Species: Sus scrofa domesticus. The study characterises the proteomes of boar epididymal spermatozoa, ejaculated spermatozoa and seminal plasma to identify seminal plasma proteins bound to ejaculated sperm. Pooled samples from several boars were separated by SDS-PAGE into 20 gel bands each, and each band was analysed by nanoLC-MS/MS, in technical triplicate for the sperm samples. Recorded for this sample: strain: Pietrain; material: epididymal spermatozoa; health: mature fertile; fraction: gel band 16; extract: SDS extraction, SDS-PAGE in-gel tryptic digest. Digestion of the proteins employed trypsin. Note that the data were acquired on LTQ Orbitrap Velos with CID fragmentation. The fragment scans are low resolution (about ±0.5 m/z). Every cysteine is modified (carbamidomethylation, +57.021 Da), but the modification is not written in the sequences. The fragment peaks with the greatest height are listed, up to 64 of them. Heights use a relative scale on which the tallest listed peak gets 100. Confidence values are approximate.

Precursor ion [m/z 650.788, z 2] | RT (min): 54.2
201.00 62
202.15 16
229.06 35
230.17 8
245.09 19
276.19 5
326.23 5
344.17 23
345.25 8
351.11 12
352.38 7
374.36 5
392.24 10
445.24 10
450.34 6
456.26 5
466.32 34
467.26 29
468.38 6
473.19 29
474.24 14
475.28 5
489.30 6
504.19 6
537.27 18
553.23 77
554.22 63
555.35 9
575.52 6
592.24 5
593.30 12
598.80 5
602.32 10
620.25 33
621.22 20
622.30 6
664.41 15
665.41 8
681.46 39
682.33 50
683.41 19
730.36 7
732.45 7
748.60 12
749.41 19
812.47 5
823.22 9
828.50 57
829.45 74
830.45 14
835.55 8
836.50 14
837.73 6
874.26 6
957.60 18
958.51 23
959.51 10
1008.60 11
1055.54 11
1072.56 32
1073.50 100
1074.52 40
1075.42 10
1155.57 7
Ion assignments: 351.11 is y3+, 466.32 is y4+, 553.23 is y5+, 681.46 is y6+, 828.50 is y7+, 957.60 is y8+, 1072.56 is y9+, 593.30 is y10++, 229.06 is b2+, 344.17 is b3+, 473.19 is b4+, 620.25 is b5+, 748.60 is b6+, 835.55 is b7+, 276.19 is y2-H2O+, 664.41 is y6-NH3+, 1055.54 is y9-NH3+, 326.23 is b3-H2O+, 456.26 is b4-NH3+, 602.32 is b5-H2O+, 730.36 is b6-H2O+, 201.00 is a2+, 445.24 is a4+, 592.24 is a5+, 665.41 is y6-NH3+ iso1
Best hit: DIDEFQSN[Deamidated]GFK - strong, 95%
Calculated mass: 1299.5619 Da | Bonds covered: 8 of 10 | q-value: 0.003 | Measured neutral mass: 1299.561 Da | Order not fixed by the main ion series: G9-K11